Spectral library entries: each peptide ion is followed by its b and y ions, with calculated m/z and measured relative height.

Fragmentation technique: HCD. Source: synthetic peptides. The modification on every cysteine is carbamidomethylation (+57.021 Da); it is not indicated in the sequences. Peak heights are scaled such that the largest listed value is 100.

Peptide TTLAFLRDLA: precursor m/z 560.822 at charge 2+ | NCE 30
203.1026	47	b2
203.1390	2	y2
316.1867	13	b3
367.7134	4	y6++
387.2238	10	b4
459.7740	4	y8++
474.2671	16	y4
534.2922	1	b5
587.3511	30	y5
734.4196	83	y6
803.4774	3	b7
805.4567	100	y7
918.5407	83	y8
1019.5884	3	y9

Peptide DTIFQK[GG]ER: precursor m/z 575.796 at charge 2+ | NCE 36
175.1190	10	y1
217.0819	17	b2
304.1616	7	y2
330.1660	3	b3
411.2169	3	y5++
518.2827	3	y7++
546.2994	23	y3
674.3580	42	y4
821.4265	100	y5
934.5105	18	y6

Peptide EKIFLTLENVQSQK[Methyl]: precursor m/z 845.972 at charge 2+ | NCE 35
161.1284	7	y1
258.1448	35	b2
289.1870	9	y2
371.2289	70	b3
376.2191	34	y3
504.2776	34	y4
518.2973	18	b4
603.3461	18	y5
631.3813	11	b5
717.3890	33	y6
846.4316	55	y7
959.5156	48	y8
1060.5634	100	y9
1173.6473	58	y10
1320.7158	64	y11
1433.7998	20	y12

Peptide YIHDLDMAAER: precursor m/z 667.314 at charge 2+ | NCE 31
175.1190	8	y1
277.1547	2	b2
375.1987	1	y3
414.2136	12	b3
446.2358	3	y4
529.2405	100	b4
577.2762	15	y5
585.7822	6	y10++
642.3246	2	b5
692.3032	12	y6
757.3515	1	b6
805.3873	21	y7
920.4142	38	y8
1057.4731	18	y9

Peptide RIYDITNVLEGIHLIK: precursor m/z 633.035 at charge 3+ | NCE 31
147.1128	14	y1
217.1315	5	b3++
260.1969	5	y2
373.2809	5	y3
381.7109	5	b6++
433.2558	5	b3
461.7896	11	y8++
488.2665	14	b8++
510.3398	10	y4
548.2827	33	b4
661.3668	37	b5
680.4454	37	y6
762.4145	26	b6
762.9121	11	b13++
809.4880	65	y7
819.4541	10	b14++
875.9962	4	b15++
876.4574	100	b7
922.5720	68	y8
975.5258	46	b8
1021.6404	9	y9
1135.6833	6	y10

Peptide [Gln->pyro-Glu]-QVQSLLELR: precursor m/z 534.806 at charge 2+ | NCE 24
175.1190	11	y1
211.1077	9	b2
288.2030	23	y2
339.1663	42	b3
417.2456	59	y3
426.1983	24	b4
429.7558	13	y7++
530.3297	100	y4
539.2824	17	b5
643.4138	21	y5
652.3665	10	b6
730.4457	60	y6

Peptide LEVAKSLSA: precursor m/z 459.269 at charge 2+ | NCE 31
177.0870	23	y2
243.1339	100	b2
338.2054	1	y7++
342.2024	6	b3
371.2289	2	b7++
377.2031	3	y4
413.2395	2	b4
505.2980	25	y5
541.3344	2	b5
576.3351	37	y6
628.3665	7	b6
675.4036	51	y7
741.4505	1	b7
804.4462	13	y8

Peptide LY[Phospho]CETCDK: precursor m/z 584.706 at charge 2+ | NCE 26
147.1128	7	y1
262.1397	9	y2
357.1210	75	b2
406.6493	3	y6++
422.1704	13	y3
517.1517	12	b3
523.2181	23	y4
528.1641	3	y7++
646.1942	7	b4
652.2607	19	y5
747.2419	4	b5
812.2913	100	y6
1022.2995	4	b7
1055.3209	52	y7

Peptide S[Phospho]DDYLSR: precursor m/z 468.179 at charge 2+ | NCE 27
175.1190	12	y1
262.1510	48	y2
269.6528	3	y4++
283.0326	2	b2
327.1663	1	y5++
375.2350	73	y3
398.0595	3	b3
538.2984	100	y4
653.3253	29	y5
768.3522	8	y6

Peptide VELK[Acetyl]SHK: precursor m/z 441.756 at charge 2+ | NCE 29
147.1128	16	y1
229.1183	54	b2
284.1717	11	y2
327.7003	18	y5++
342.2024	1	b3
371.2037	25	y3
392.2216	16	y6++
541.3093	31	y4
654.3933	100	y5
783.4359	55	y6